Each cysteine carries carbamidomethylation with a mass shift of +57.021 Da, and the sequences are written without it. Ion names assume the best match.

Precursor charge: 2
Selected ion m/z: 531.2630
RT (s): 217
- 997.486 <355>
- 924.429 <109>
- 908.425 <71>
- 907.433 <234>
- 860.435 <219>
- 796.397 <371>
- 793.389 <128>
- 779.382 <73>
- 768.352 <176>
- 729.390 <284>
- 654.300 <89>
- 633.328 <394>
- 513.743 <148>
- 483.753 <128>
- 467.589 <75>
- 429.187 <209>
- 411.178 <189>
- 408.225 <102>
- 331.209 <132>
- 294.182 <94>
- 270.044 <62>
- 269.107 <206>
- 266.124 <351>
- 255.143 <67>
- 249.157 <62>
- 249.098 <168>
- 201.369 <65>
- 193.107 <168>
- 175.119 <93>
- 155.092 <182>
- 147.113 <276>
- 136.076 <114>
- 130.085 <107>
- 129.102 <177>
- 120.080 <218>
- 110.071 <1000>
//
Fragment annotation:
110.071 imm. H
633.328 y5
796.397 y6
266.124 b2
147.113 y1
907.433 y7-NH3
120.080 imm. F
429.187 b3
411.178 b3-H2O
129.102 y1-H2O
768.352 b6
249.098 b2-NH3
136.076 imm. Y
130.085 y1-NH3
408.225 y3
294.182 y2
654.300 b5
First choice: HQYPQNFK
Reliability: secure
Elemental formula: C49H68N14O13
Monoisotopic mass: 1060.5090 Da
Bond coverage: 5 of 7
Measured neutral mass: 1060.511 Da
Order not shown by the fragments: H1-Q2, P4-Q5

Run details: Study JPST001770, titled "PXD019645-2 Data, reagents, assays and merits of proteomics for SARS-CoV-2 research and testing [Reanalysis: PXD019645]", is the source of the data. Peptides were generated by digestion with trypsin. The mass spectrometer was Orbitrap Fusion Lumos.